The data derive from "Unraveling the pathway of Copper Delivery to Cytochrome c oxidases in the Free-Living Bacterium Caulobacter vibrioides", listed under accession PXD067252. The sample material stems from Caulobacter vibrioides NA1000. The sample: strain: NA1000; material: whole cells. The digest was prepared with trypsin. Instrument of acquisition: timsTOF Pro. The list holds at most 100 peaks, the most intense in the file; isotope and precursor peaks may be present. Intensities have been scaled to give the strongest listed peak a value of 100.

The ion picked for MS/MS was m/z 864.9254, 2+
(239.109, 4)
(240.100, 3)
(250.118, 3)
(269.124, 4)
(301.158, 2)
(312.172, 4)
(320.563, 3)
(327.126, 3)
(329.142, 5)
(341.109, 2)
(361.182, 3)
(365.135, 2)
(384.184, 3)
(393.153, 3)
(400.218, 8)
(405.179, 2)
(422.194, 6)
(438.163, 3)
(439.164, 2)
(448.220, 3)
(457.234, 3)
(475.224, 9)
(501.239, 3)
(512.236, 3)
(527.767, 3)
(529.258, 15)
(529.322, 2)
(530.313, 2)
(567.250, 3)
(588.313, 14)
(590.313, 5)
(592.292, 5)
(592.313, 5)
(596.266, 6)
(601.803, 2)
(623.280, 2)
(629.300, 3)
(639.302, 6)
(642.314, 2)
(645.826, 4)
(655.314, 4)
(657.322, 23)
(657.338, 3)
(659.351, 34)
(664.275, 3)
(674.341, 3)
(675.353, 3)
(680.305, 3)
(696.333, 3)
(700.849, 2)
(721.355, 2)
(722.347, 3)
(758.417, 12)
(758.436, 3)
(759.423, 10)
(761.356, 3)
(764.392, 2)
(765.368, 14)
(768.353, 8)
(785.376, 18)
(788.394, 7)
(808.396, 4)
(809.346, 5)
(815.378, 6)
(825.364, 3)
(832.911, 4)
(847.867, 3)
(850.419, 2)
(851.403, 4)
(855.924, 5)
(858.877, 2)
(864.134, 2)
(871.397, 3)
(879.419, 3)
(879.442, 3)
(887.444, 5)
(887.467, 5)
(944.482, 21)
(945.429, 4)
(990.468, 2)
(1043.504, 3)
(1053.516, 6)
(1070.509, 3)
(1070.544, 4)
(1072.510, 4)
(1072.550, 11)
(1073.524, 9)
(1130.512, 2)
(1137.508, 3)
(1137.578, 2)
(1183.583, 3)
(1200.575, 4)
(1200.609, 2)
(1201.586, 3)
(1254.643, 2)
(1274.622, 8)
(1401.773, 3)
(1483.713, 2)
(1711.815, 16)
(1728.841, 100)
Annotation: {"361.182": "y3+", "400.218": "b4+", "475.224": "y4+", "512.236": "b5-NH3+", "527.767": "y10-H2O++", "529.258": "b5+", "588.313": "y5+", "592.292": "y11-NH3++", "639.302": "b6-H2O+", "642.314": "y6-NH3+", "657.322": "b6+", "659.351": "y6+", "700.849": "y13++", "758.417": "y7+", "759.423": "y7+ isotope", "768.353": "b7-NH3+", "785.376": "b7+", "825.364": "b8-NH3+", "855.924": "prec-H2O++", "887.467": "y8+", "944.482": "y9+", "1070.509": "b10+", "1072.550": "y10+", "1183.583": "y11-NH3+", "1200.609": "y11+", "1254.643": "b12+", "1483.713": "b14+"}
Candidates, best first:
* VTQAEQQGEVALNDAR, 99%
Precursor error: -4.4 ppm; Matched intensity: 39%; Bonds covered: 12 of 15; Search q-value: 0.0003; Observed mass: 1727.836 Da; Residues the ladder does not order: V1-Q3, A15-R16